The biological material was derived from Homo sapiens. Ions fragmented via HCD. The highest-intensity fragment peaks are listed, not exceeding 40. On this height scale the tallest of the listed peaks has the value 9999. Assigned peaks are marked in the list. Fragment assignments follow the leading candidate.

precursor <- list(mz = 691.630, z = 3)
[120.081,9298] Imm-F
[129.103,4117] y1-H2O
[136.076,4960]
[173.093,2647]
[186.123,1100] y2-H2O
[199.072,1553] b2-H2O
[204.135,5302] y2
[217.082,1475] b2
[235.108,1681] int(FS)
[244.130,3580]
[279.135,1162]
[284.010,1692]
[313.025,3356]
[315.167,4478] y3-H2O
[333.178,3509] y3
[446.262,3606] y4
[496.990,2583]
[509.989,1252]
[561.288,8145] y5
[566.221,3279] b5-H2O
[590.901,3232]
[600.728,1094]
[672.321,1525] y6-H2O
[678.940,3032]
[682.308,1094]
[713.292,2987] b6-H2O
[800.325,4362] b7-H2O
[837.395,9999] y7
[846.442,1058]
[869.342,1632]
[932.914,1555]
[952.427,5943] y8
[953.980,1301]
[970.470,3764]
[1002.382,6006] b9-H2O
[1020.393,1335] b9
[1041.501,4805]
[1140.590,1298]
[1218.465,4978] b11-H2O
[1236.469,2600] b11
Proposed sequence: ESETHFSSDTDFEDIEGK
Estimated confidence: strong, 90%
PTMs: none; Elemental formula: C87H125N21O38; Monoisotopic mass: 2071.8494 Da; Share of listed intensity explained: 66%; Protein: Cohesin subunit SA-2 (STAG2, Q8N3U4)